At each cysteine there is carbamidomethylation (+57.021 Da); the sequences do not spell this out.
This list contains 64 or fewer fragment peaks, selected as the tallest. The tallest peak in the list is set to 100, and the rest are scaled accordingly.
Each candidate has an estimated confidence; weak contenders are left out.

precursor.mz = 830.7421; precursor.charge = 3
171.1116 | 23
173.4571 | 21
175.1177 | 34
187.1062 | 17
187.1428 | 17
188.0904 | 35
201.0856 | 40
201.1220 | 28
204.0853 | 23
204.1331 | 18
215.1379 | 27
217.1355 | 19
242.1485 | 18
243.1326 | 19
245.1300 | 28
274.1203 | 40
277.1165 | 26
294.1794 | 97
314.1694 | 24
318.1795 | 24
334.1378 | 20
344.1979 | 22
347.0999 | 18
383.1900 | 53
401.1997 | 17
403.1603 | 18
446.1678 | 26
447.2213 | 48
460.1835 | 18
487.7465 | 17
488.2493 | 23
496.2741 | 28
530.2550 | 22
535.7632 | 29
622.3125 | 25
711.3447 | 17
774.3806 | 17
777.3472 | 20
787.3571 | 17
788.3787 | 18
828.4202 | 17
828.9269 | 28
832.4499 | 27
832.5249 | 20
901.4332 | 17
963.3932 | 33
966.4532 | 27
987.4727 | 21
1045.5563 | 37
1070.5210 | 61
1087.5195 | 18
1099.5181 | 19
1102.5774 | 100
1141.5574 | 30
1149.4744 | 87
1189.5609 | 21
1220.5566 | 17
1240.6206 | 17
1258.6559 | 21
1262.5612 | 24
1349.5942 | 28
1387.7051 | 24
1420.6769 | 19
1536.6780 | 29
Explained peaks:
| m/z | ion |
|---|---|
| 171.11 | b2+ |
| 294.18 | y2+ |
| 314.17 | int(IEA) |
| 318.18 | b3+ |
| 334.14 | int(GFE) |
| 401.20 | int(IEAS) |
| 447.22 | b4+ |
| 535.76 | y9++ |
| 901.43 | y16++ |
| 966.45 | b9-H2O+ |
| 1070.52 | y9+ |
| 1141.56 | y10+ |
| 1240.62 | y11+ |
| 1420.68 | b13+ |
Peptide candidates:
  LGFEIEASHHEVAPGQHEIDFK, good, 90%
Modifications: none
Formula: C112H164N30O35
Precursor error: +2.8 ppm
Intensity explained: 25%
Backbone bonds with an ion: 8 of 21
Neutral mass: 2489.204 Da
Looks chimeric with: ICEGVGPVNISVSSSR (2+, m/z 830.92): y1+ 175.12, b2+ 274.12, b3+ 403.16, b4+ 460.18, y6+ 622.31, y10+ 1045.56, y11+ 1102.58, y14+ 1387.71

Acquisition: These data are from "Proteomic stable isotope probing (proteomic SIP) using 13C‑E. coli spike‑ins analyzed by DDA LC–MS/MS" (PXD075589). Conditions of this sample: organism: mouse gut microbiome with Escherichia coli spike-in; material: feces peptides spiked with E. coli peptides; treatment: 13C-labeled E. coli peptide spike-in; dose: 50 atom% 13C. Cleaved with trypsin. Instrument and fragmentation method: Orbitrap Fusion, HCD.